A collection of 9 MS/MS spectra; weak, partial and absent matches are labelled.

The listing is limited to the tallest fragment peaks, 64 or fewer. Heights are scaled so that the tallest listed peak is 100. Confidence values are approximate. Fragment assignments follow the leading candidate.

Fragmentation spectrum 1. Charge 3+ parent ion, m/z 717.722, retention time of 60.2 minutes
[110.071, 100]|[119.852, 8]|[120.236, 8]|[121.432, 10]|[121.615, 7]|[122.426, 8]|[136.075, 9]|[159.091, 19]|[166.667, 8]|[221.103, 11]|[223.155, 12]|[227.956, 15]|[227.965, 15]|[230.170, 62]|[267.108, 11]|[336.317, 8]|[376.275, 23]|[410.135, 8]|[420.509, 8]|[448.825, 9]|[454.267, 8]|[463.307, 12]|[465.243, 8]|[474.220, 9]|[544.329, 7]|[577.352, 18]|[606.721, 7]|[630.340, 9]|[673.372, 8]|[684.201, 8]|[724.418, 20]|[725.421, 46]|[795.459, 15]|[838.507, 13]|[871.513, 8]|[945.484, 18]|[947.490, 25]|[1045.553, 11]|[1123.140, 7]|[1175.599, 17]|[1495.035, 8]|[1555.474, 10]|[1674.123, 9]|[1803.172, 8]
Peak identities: no ion series assigned
Peptide: no confident match

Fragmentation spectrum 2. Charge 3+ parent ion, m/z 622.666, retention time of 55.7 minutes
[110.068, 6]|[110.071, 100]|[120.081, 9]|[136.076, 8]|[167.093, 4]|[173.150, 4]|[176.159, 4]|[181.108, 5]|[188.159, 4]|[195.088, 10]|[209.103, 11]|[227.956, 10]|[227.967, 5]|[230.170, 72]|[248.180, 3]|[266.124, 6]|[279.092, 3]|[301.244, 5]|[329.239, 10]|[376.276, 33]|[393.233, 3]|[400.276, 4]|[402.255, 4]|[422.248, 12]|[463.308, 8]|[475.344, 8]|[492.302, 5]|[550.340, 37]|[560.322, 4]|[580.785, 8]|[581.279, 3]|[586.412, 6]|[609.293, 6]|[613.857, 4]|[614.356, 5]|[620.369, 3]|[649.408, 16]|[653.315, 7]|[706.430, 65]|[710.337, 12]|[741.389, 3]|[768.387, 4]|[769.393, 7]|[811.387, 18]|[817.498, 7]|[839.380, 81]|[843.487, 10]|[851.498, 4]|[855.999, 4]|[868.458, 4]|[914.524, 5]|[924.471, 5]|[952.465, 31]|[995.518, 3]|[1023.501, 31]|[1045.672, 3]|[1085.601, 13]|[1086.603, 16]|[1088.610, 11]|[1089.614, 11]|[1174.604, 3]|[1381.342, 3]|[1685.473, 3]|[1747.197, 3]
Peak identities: no ion series assigned
Peptide: unassigned

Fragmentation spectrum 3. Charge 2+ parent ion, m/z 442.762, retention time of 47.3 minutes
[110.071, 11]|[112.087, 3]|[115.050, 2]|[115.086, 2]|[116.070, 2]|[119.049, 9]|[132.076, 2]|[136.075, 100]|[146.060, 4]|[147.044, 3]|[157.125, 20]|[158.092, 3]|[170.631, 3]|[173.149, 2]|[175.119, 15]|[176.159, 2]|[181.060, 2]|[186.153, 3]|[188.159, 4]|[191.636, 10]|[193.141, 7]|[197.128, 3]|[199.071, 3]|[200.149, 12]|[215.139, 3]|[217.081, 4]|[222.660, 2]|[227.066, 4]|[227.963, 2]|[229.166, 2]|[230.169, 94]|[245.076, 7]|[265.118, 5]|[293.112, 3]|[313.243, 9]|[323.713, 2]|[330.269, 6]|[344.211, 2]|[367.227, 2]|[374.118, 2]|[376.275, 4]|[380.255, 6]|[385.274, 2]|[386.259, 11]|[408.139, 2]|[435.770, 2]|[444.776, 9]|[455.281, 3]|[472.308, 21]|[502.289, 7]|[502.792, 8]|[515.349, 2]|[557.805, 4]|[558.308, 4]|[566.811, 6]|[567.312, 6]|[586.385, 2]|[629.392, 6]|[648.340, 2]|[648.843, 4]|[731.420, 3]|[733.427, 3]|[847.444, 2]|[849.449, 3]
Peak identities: no ion series assigned
Peptide: not identified

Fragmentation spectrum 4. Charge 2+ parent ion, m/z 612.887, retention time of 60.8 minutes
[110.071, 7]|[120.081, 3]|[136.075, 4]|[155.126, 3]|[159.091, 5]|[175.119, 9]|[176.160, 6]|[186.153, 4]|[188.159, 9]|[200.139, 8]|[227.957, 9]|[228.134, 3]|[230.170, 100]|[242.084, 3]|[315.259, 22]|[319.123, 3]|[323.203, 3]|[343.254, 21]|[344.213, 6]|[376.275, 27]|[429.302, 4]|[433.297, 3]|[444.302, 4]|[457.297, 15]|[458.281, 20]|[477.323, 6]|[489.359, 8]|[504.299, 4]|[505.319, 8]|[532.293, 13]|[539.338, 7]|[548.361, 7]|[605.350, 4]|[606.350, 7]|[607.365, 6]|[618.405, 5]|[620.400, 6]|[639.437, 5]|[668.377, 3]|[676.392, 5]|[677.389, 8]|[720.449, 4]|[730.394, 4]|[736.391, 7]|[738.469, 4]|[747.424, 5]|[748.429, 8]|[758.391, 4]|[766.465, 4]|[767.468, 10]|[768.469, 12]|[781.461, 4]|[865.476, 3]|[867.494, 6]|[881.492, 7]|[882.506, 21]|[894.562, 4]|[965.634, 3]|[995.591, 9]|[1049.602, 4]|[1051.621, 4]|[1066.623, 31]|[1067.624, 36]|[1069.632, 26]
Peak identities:
175.119 y(1)
230.170 whole tag
315.259 a(1)
343.254 b(1)
429.302 a(2)
457.297 b(2)
738.469 b(5)
768.469 y(8)
882.506 y(9)
894.562 b(7)
Peptide: (+229.16)-LNPIAVGVGR
Confidence: 0.60

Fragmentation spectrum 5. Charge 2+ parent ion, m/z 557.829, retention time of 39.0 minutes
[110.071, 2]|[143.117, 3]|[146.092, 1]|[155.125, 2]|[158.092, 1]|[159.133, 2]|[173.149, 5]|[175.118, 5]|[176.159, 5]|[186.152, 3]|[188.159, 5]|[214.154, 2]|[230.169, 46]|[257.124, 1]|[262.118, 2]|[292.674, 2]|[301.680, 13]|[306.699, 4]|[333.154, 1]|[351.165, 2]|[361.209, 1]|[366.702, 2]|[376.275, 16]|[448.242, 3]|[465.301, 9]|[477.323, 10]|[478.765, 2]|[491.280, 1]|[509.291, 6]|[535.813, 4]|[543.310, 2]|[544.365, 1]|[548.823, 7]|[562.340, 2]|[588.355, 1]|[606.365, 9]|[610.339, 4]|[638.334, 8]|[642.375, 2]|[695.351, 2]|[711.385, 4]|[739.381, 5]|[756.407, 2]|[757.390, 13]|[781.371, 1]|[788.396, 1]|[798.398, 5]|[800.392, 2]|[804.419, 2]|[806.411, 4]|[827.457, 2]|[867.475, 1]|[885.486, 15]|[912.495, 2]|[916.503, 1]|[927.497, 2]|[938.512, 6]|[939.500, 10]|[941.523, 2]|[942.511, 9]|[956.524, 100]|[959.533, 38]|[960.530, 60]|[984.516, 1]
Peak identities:
158.092 y(1)-NH3
175.118 y(1)
230.169 whole tag
543.310 b(3)
548.823 parent-H2O²⁺
642.375 b(4)
827.457 b(6)
Peptide: (+229.16)-QNAVQGLR
Confidence: 0.50

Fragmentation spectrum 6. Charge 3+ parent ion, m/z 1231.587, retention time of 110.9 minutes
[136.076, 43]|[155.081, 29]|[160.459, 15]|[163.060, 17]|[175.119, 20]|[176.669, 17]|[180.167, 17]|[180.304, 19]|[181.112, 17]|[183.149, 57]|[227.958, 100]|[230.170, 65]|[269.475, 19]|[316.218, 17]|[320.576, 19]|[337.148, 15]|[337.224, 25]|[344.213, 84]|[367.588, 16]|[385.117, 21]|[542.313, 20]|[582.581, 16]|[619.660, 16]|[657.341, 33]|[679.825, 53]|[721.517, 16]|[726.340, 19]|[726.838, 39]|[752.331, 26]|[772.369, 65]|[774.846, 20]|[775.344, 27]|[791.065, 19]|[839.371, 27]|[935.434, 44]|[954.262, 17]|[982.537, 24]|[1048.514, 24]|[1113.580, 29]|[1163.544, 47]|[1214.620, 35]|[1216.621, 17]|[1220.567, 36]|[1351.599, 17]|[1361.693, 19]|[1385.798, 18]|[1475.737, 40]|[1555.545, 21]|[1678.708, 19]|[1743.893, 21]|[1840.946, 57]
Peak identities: no ion series assigned
Peptide: unidentified

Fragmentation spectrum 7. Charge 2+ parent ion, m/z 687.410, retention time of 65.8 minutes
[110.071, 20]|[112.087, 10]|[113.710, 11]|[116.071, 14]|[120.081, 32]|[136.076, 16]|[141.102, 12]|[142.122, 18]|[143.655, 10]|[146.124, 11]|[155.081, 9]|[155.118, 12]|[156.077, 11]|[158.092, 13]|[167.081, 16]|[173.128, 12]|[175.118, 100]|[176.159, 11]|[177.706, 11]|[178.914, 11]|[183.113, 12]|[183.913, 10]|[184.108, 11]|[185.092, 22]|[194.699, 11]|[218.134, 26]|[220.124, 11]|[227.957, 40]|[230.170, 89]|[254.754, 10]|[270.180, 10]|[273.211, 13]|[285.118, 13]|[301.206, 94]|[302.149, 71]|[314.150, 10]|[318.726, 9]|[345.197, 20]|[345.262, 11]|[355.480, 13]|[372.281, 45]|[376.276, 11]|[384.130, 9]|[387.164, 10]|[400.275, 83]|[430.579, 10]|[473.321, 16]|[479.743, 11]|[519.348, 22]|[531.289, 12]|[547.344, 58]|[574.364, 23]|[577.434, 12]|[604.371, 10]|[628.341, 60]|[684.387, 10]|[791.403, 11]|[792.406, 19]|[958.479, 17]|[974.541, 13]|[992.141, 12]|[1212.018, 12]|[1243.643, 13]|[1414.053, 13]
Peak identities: no ion series assigned
Peptide: unidentified

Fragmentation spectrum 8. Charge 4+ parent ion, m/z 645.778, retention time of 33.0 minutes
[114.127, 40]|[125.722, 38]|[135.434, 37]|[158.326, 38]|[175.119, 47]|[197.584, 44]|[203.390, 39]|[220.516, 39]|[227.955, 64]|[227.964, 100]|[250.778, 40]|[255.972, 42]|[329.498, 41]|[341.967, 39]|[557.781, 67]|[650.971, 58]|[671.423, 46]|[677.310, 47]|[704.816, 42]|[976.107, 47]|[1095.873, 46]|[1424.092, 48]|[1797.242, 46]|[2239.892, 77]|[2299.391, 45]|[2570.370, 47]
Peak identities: no ion series assigned
Peptide: no reliable match

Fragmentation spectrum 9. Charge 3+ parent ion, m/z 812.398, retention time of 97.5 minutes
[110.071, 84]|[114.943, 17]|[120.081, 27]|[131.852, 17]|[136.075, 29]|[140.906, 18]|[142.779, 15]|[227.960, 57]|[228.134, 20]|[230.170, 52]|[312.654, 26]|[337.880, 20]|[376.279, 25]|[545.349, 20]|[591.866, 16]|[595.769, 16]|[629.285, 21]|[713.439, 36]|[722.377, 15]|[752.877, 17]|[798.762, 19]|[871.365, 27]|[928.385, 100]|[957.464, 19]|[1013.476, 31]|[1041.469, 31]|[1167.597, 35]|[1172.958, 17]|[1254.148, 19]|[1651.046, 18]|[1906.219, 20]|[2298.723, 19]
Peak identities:
120.081 immonium F
136.075 immonium Y
230.170 whole tag
629.285 y(4)
871.365 b(5)
928.385 b(6)
957.464 y(7)
1013.476 y(17)-NH3²⁺
1041.469 b(7)
1167.597 y(9)
Peptide: (+229.16)-YAC(+57.02)SC(+57.02)GILNPINTLFFC(+57.02)R
Confidence: 0.90

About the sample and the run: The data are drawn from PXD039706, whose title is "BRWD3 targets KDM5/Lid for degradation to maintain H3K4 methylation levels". Species: Drosophila melanogaster. Sample details: material: embryos; time: 18-24 h after egg laying; extract: anti-HA immunoprecipitation; mixed conditions: BRWD3-HA IP and Oregon-R control IP, 3 replicates each. Digest: trypsin. Precursors were fragmented using HCD; instrument: Orbitrap Fusion.